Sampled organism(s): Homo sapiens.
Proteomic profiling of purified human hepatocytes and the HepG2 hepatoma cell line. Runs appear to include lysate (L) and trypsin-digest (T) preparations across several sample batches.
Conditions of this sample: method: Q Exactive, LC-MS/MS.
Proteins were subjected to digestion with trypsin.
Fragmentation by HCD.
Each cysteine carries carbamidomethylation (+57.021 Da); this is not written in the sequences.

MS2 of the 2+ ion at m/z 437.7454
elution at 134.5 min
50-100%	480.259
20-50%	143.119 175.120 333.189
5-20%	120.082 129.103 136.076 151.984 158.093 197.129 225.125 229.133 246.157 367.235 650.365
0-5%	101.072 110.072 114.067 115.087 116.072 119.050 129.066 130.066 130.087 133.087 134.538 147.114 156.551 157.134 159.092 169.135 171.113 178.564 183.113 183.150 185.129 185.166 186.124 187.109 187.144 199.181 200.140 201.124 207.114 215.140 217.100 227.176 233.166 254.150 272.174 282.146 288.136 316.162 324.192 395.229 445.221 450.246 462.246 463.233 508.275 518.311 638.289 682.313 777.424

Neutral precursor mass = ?
873.476 Da; that is (m/z − 1.00728) times 2.

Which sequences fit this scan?
(-17.03)-QIGIFSAR
Match probability: 0.99

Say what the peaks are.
[(480.259, "y4"), (143.119, "int(IG-CO)"), (333.189, "y3"), (175.120, "y1"), (367.235, "a4"), (120.082, "immonium F"), (197.129, "a2"), (650.365, "y6"), (225.125, "b2"), (158.093, "y1-NH3"), (246.157, "y2"), (229.133, "y2-NH3"), (463.233, "y4-NH3"), (171.113, "int(IG)"), (462.246, "y4-H2O"), (282.146, "b3"), (254.150, "a3"), (316.162, "y3-NH3"), (101.072, "immonium Q"), (395.229, "b4"), (207.114, "b2-H2O")]

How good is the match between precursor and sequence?
The calculated m/z is 437.7427, so the error is +6.2 ppm.

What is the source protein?
CD177 antigen (CD177, Q8N6Q3), residues 386 to 393.

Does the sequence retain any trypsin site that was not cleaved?
No missed sites.